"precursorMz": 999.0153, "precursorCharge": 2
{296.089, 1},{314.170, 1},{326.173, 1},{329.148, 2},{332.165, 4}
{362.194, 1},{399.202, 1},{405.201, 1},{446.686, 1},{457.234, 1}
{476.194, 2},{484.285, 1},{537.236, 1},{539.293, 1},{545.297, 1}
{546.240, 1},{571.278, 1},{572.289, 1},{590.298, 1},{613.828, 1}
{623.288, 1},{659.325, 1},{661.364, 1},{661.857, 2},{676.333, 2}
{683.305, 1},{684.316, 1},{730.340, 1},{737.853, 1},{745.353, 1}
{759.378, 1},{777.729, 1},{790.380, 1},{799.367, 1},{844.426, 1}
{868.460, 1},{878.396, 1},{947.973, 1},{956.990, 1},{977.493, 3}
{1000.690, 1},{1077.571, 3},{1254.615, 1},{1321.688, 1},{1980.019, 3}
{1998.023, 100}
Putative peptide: FNVDLSPFPALEAAAAHAR
Match probability: 60%
Precursor neutral mass: 1996.016 Da
Fragment assignments:
{296.089, 1} = unassigned,{314.170, 1} = unassigned,{326.173, 1} = unassigned,{329.148, 2} = unassigned,{332.165, 4} = unassigned
{362.194, 1} = unassigned,{399.202, 1} = unassigned,{405.201, 1} = unassigned,{446.686, 1} = unassigned,{457.234, 1} = unassigned
{476.194, 2} = unassigned,{484.285, 1} = unassigned,{537.236, 1} = unassigned,{539.293, 1} = y11 2+,{545.297, 1} = unassigned
{546.240, 1} = unassigned,{571.278, 1} = b5-H2O,{572.289, 1} = unassigned,{590.298, 1} = unassigned,{613.828, 1} = unassigned
{623.288, 1} = unassigned,{659.325, 1} = unassigned,{661.364, 1} = y13 2+,{661.857, 2} = unassigned,{676.333, 2} = b6
{683.305, 1} = unassigned,{684.316, 1} = unassigned,{730.340, 1} = unassigned,{737.853, 1} = unassigned,{745.353, 1} = unassigned
{759.378, 1} = unassigned,{777.729, 1} = unassigned,{790.380, 1} = unassigned,{799.367, 1} = unassigned,{844.426, 1} = unassigned
{868.460, 1} = y17 2+,{878.396, 1} = unassigned,{947.973, 1} = unassigned,{956.990, 1} = unassigned,{977.493, 3} = unassigned
{1000.690, 1} = unassigned,{1077.571, 3} = y11,{1254.615, 1} = unassigned,{1321.688, 1} = y13,{1980.019, 3} = unassigned
{1998.023, 100} = unassigned

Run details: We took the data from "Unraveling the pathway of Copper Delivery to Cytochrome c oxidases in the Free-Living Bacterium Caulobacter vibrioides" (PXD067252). Material from Caulobacter vibrioides NA1000 was analysed. Sample conditions: strain: NA1000; material: whole cells. Enzyme used for proteolysis: trypsin. Measured on timsTOF Pro.